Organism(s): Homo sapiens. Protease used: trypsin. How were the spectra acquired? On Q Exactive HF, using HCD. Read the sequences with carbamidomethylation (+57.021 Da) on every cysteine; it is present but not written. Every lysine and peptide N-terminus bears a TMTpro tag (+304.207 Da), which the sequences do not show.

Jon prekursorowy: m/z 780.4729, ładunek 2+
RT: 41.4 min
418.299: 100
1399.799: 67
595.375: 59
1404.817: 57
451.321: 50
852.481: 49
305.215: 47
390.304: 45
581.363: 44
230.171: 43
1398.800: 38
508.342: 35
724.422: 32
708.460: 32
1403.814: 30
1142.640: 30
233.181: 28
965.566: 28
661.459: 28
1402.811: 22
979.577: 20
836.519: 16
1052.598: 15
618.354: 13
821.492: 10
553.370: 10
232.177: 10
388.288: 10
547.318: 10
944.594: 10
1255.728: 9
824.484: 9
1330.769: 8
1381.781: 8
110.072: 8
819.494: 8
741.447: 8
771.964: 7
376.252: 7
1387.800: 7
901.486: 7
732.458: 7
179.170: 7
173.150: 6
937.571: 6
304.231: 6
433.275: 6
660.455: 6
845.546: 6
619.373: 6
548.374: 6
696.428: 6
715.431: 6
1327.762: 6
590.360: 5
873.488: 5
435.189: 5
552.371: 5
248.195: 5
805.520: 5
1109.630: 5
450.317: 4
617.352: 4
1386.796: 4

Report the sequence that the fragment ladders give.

A neutral mass of 1558.931 Da follows from the precursor at m/z 780.4729 with charge 2+.

Reading the y ions from the C-terminus, with water plus a proton (19.018) as the start:
y1 451.321: +432.303 = K(+304.21)
y2 508.342: +57.021 = G
y3 595.375: +87.033 = S
y4 708.460: +113.085 = L/I
y5 836.519: +128.059 = Q
y6 979.577: +143.058 = E(+14.02)
y7 1142.640: +163.063 = Y
From the final y ion to the whole peptide (MH+): 417.30 = L/I with the terminal +304.21

b series | from N-terminus | start H+ (1.007):
b1 418.299: +417.292 = L/I with the terminal +304.21
b2 581.363: +163.064 = Y
b3 724.422: +143.059 = E(+14.02)
b4 852.481: +128.059 = Q
b5 965.566: +113.085 = L/I
b6 1052.598: +87.032 = S
(MH+ - H2O) less the final b ion: 489.33 = a mass that would fit G + K(+304.21)

LYE[Methyl]QLSGK is the matched peptide, and its calculated mass is 1558.922 Da. The mass differences alone cannot distinguish L from I.

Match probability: 90%
Annotation: 305.215: tag ion, 390.304: a_1, 418.299: b_1, 435.189: internal YE[Methyl]Q, 451.321: y_1, 508.342: y_2, 553.370: a_2, 581.363: b_2, 595.375: y_3, 696.428: a_3, 708.460: y_4, 724.422: b_3, 771.964: precursor-NH3++, 819.494: y_5-NH3, 824.484: a_4, 836.519: y_5, 852.481: b_4, 937.571: a_5, 965.566: b_5, 979.577: y_6, 1052.598: b_6, 1142.640: y_7